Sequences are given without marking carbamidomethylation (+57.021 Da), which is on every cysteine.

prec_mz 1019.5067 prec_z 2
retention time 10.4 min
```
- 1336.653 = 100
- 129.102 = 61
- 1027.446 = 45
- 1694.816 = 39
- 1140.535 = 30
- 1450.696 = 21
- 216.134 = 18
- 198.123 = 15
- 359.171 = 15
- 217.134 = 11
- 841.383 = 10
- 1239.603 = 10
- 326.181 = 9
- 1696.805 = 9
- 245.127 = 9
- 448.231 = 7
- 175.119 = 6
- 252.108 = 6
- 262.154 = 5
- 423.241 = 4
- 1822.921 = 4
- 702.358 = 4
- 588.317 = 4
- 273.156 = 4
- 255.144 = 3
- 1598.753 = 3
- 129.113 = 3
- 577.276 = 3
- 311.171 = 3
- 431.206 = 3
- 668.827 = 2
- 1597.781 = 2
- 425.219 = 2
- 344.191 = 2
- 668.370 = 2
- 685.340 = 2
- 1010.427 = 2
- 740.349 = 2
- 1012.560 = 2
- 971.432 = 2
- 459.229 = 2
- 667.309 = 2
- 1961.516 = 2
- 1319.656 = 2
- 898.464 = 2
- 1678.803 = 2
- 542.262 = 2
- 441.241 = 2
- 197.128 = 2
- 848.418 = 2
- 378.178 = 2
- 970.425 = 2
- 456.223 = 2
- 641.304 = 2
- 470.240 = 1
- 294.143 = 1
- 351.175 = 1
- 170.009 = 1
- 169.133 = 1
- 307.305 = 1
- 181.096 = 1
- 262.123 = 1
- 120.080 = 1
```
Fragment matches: 175.119 (y1 +R); 448.231 (y3 +CI); 577.276 (y4 +E); 740.349 (y5 +Y); 841.383 (y6 +T); 970.425 (y7 +E); 1027.446 (y8 +G); 1140.535 (y9 +L); 1239.603 (y10 +V); 1336.653 (y11 +P); 668.827 (y11 2+); 1450.696 (y12 +N); 1597.781 (y13 +F); 1694.816 (y14 +P); 1822.921 (y15 +K); 344.191 (b4); 441.241 (b5 +P); 588.317 (b6 +F); 702.358 (b7 +N); 898.464 (b9 +PV); 431.206 (y3-NH3); 1010.427 (y8-NH3); 326.181 (b4-H2O); 423.241 (b5-H2O); 685.340 (b7-NH3); 169.133 (PV-CO internal); 197.128 (PV internal); 198.123 (SK-H2O internal); 216.134 (SK internal); 217.134 (PF-CO internal); 245.127 (PF internal); 255.144 (GSK-H2O internal); 273.156 (GSK internal); 311.171 (NPV internal); 359.171 (PFN internal); 456.223 (PFNP internal); 120.080 (immonium F); 129.113 (immonium R); 971.432 (y7 isotope)
Hits:
1. AGSKPFNPVLGETYECIR (confident)
Chemical formula: C90H140N24O28S
Theoretical neutral mass: 2036.9990 Da
Intensity explained: 78%
Bonds covered: 14 of 17
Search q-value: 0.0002

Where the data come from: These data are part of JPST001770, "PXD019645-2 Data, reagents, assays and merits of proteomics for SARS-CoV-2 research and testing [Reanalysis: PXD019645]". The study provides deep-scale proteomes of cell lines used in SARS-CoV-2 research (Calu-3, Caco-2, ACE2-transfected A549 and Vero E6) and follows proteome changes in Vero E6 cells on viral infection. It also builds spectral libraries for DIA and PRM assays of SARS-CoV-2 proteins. The proteins underwent trypsin digestion. What were the spectra measured on? Orbitrap Fusion Lumos.